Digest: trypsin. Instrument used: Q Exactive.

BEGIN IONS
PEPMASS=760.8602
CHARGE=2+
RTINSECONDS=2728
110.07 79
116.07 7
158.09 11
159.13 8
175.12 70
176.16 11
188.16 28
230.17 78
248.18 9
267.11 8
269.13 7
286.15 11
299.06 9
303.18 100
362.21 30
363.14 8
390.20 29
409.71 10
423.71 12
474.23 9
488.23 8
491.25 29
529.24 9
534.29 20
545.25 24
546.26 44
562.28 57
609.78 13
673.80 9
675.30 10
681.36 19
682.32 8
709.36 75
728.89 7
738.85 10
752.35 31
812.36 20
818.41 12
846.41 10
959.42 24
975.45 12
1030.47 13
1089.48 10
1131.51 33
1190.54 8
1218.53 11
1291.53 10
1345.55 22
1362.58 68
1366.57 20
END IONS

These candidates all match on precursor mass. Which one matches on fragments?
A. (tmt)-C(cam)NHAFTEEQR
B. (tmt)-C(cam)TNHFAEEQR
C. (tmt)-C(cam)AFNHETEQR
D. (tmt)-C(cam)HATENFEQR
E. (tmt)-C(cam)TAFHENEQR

E
Ion matches (b and y): 9 for A, 11 for B, 9 for C, 9 for D and 21 for E.

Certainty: firm
Ions assigned: immonium H 110.07; y1-NH3 158.09; y1 175.12; intact tag 230.17; int HE 267.11; y2-NH3 286.15; y2 303.18; a1 362.21; b1 390.20; b5++ 423.71; b6++ 488.23; b2 491.25; y4-NH3 529.24; a3 534.29; b7++ 545.25; y4 546.26; b3 562.28; b8++ 609.78; b9++ 673.80; y5 675.30; a4 681.36; b4 709.36; parent-NH3++ 752.35; y6 812.36; b5 846.41; y7 959.42; b6 975.45; y8 1030.47; b7 1089.48; y9 1131.51; a8 1190.54; b8 1218.53